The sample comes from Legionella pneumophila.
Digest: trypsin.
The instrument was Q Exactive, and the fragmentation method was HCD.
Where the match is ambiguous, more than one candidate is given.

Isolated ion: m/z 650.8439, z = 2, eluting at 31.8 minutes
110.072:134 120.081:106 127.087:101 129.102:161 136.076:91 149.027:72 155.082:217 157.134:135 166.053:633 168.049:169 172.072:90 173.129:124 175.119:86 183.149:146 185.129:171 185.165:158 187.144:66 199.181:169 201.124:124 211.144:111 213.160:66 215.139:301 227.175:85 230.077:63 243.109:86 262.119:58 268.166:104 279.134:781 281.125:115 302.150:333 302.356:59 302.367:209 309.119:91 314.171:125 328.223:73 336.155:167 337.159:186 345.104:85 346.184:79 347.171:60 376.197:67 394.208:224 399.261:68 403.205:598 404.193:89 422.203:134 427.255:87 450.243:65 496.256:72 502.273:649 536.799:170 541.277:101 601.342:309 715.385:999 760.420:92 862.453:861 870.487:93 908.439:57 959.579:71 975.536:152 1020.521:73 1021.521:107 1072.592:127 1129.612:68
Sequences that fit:
1) GNGPLFNVVGGNR	0.99
Calculated monoisotopic mass: 1299.6684 Da | Precursor error: +3.7 ppm | Bonds covered: 10 of 12 | Measured neutral mass: 1299.673 Da
Fragment assignments: 715.39 y7, 862.45 y8, 502.27 y5, 403.21 y4, 601.34 y6, 536.80 y10(2+), 975.54 y9, 422.20 b5-NH3, 1072.59 y10, 120.08 Imm-F, 268.17 GPL internal, 309.12 b4-NH3, 172.07 b2, 175.12 y1, 346.18 y3, 1129.61 y11